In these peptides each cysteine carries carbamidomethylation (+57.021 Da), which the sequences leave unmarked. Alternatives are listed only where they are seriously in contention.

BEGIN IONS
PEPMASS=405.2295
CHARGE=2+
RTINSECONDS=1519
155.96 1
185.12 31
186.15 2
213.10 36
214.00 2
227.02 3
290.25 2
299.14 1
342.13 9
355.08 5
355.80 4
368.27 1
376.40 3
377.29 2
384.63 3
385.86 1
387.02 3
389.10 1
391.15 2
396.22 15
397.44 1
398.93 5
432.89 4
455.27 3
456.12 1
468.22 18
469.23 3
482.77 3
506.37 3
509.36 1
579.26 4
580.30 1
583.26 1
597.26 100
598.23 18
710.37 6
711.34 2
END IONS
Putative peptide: VLELQAH [99%]
Share of listed intensity explained: 86% | Observed mass: 808.444 Da
Matched peaks: 597.26: y5; 213.10: b2; 185.12: a2; 598.23: y5+i; 468.22: y4; 396.22: prec-H2O²⁺; 342.13: b3; 710.37: y6; 355.08: y3; 579.26: y5-H2O; 355.80: y6²⁺; 455.27: b4; 469.23: y4+i; 227.02: y2; 711.34: y6+i; 583.26: b5; 456.12: b4+i

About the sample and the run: Experimental condition: run type: standard; material: synthetic tryptic peptide pool. Note that the data were acquired on Orbitrap Fusion ETD with CID fragmentation. Fragments were measured at unit resolution, so match them within 0.5 m/z. Material: synthetic peptides.